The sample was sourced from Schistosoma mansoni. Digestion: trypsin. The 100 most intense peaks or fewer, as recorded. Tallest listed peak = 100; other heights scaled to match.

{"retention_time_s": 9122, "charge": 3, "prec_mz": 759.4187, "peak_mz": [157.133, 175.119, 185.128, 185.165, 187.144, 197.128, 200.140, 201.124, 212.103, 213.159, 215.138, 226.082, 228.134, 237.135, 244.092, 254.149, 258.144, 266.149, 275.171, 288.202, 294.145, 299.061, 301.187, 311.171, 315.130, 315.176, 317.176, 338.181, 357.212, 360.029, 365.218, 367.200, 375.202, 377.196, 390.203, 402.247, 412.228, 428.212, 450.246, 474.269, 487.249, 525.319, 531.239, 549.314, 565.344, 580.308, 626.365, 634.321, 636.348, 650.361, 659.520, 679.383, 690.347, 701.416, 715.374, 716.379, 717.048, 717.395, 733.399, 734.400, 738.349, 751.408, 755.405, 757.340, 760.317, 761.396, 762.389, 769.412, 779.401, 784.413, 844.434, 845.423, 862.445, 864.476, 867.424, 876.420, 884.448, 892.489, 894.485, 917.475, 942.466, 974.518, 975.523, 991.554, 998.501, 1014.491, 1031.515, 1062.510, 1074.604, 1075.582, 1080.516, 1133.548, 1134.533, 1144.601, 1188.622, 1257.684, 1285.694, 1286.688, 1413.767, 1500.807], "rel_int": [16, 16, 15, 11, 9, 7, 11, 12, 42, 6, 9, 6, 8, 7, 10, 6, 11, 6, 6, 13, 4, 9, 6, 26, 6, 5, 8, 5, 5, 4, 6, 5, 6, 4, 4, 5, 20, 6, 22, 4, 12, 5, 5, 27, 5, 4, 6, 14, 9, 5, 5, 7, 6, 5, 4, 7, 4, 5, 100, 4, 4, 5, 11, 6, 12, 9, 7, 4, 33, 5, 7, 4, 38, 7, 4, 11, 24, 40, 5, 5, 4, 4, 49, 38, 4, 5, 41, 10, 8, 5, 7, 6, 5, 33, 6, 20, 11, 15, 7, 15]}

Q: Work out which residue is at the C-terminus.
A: R, that is, arginine.

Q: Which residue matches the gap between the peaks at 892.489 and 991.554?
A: Between the peaks lies a gap of 99.065, matching valine (V), for which the residue mass is 99.068.

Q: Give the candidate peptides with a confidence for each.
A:
- NVVHVTEIVPNVIEPSFGIGR (very high, 99%)

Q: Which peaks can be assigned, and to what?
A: 175.119 y1; 185.165 internal-IV-28; 197.128 internal-VP; 201.124 internal-VT; 212.103 internal-PN; 213.159 internal-IV; 228.134 internal-GIG; 237.135 internal-VH; 311.171 internal-VPN; 317.176 b6-17^2; 338.181 internal-HVT; 367.200 y7^2; 375.202 internal-FGIG; 390.203 b7^2; 402.247 y4; 450.246 b4; 549.314 b5; 636.348 y6; 650.361 b6; 716.379 y7-17; 733.399 y7; 734.400 y7 iso1; 751.408 a7; 761.396 b7-18; 762.389 b7-17; 779.401 b7; 844.434 y8-18; 845.423 y8-17; 862.445 y8; 864.476 b16^2; 892.489 b8; 974.518 b9-17; 975.523 y9; 991.554 b9; 1074.604 y10; 1188.622 y11; 1285.694 y12; 1286.688 y12 iso1

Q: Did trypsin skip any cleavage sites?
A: Missed sites: 0.

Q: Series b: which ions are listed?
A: b4, b5, b6, b7, b8, b9 and b16.